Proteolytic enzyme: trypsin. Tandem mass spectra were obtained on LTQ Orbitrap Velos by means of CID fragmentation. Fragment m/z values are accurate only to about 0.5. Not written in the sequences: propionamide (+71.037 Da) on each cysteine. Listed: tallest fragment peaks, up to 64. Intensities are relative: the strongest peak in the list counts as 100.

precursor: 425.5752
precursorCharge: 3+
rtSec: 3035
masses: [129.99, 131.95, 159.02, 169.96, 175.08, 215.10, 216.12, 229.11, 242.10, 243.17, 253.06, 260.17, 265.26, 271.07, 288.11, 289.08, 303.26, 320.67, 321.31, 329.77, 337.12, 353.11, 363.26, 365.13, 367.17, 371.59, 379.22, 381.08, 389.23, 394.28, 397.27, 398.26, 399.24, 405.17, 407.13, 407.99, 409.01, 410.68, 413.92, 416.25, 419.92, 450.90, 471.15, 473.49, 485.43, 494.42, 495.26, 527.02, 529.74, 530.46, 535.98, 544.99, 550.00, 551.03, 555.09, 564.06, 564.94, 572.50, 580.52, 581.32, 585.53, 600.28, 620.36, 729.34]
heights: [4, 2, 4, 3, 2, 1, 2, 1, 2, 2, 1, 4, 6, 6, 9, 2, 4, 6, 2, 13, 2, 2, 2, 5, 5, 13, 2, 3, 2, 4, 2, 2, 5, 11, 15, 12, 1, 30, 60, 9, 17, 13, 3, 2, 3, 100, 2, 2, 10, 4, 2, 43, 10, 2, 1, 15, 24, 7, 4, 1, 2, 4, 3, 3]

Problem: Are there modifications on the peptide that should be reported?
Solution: No, none.

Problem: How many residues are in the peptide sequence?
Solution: 10 amino acid residues.

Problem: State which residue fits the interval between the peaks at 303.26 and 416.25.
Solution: Subtraction gives 112.99, which matches the residue mass of leucine or isoleucine (L/I) (113.08).

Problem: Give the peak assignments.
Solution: 260.17 (a2), 288.11 (b2), 303.26 (y2), 329.77 (y5²⁺), 394.28 (y6²⁺), 399.24 (y3-NH3), 416.25 (y3), 419.92 (p-H2O³⁺), 450.90 (y7²⁺), 494.42 (y8²⁺), 544.99 (y9²⁺)

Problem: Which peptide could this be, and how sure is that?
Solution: WTSIEEIIKR 99%

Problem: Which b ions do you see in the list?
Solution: b2.

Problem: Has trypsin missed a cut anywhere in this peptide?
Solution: Missed after K9; count 1.

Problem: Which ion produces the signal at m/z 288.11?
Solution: For m/z 288.11, the assignment is b2: the first 2 residues (WT), charge 1+.

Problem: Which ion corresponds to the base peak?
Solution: Ion y8²⁺ is the peak at m/z 494.42: the last 8 residues (SIEEIIKR), charge 2+.